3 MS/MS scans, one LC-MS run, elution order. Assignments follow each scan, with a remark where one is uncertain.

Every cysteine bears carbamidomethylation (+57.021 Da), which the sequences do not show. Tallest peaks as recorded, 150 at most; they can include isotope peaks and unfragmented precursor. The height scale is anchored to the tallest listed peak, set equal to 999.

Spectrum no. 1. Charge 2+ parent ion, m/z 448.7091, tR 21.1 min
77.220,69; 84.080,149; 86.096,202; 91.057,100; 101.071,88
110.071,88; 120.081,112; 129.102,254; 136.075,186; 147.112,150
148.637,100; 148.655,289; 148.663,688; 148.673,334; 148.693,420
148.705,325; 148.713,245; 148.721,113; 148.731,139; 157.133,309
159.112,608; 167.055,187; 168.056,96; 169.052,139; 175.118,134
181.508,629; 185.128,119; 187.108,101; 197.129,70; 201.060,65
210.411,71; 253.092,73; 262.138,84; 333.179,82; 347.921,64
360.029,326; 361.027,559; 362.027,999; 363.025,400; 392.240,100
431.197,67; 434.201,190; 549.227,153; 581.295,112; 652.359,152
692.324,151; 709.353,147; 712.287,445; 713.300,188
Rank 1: AIYDSGDR
Est. probability: 75%
Close rivals: another sequence or form, probability 25%
Precursor neutral mass: 895.404 Da
Peak annotations: imm L/I 86.096, imm Y 136.075, a2+ 157.133, y1+ 175.118, b2+ 185.128, y4+ 434.201, y5+ 549.227, y6+ 712.287

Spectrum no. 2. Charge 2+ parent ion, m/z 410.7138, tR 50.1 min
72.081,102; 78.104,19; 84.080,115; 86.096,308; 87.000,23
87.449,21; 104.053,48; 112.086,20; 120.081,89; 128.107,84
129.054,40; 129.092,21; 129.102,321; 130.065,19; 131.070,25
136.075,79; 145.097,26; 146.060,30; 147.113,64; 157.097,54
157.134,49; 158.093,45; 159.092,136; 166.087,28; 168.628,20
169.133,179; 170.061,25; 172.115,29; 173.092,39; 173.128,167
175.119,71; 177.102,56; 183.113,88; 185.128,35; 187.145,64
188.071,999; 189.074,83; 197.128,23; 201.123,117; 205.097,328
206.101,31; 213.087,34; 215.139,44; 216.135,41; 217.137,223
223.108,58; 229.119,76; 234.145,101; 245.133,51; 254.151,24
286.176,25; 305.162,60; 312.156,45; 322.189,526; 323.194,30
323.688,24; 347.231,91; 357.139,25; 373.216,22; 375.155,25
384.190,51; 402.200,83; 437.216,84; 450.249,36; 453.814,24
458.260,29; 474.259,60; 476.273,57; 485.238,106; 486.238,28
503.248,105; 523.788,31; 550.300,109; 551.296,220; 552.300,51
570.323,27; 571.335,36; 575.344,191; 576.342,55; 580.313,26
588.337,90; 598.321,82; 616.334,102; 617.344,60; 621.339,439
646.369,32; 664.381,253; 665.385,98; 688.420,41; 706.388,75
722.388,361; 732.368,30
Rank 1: KSADTLW
Est. probability: 40%
Close rivals: another sequence or form, probability 60%
Precursor neutral mass: 819.413 Da
Peak annotations: imm K-NH3 84.080, imm L/I 86.096, imm W 159.092, y1+ 205.097, y1+ 13C 206.101, b2+ 216.135, b4-H2O+ 384.190, b4+ 402.200, b5-H2O+ 485.238, b5-H2O+ 13C 486.238, b5+ 503.248, a6+ 588.337, b6-H2O+ 598.321, b6+ 616.334

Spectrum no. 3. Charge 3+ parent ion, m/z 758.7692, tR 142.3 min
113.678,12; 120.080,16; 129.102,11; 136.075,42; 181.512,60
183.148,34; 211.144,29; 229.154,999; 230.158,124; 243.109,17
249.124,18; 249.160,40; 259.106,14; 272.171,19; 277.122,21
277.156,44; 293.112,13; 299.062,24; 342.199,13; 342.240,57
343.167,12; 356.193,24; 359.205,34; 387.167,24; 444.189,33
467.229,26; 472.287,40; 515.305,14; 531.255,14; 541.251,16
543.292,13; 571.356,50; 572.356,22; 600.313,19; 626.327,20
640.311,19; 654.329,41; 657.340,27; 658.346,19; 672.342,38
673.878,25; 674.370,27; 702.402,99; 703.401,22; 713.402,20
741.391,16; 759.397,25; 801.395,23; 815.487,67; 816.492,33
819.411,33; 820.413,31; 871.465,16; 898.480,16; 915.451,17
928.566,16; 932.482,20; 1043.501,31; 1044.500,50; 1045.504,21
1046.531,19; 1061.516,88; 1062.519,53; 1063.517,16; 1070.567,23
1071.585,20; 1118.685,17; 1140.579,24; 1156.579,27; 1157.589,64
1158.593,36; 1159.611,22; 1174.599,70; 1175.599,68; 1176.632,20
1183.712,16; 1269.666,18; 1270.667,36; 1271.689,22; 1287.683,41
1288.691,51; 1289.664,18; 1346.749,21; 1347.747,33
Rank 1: YLEFKPLLLNDLLMVLSPR
Est. probability: 90%
Elemental formula: C108H176N24O27S; Mass error: +0.0 ppm; Intensity explained: 18%; Species: Homo sapiens; Precursor neutral mass: 2273.286 Da
Peak annotations: imm F 120.080, imm Y 136.075, a2+ 249.160, y2+ 272.171, b2+ 277.156, y3+ 359.205, y4+ 472.287, y5+ 571.356, y5+ 13C 572.356, b11++ 673.878, y6+ 702.402, y6+ 13C 703.401, y7+ 815.487, y7+ 13C 816.492, y8+ 928.566, b11+ 1346.749, b11+ 13C 1347.747

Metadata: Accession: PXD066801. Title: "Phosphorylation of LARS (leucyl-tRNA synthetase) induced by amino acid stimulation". Sample organism: Homo sapiens. The sample: strain: HEK293T; material: cells; genotype: overexpression of FLAG-tagged LARS; extract: anti-FLAG affinity purification, in-gel digest of LARS band. Proteolytic enzyme: trypsin. MS instrument: Orbitrap Eclipse.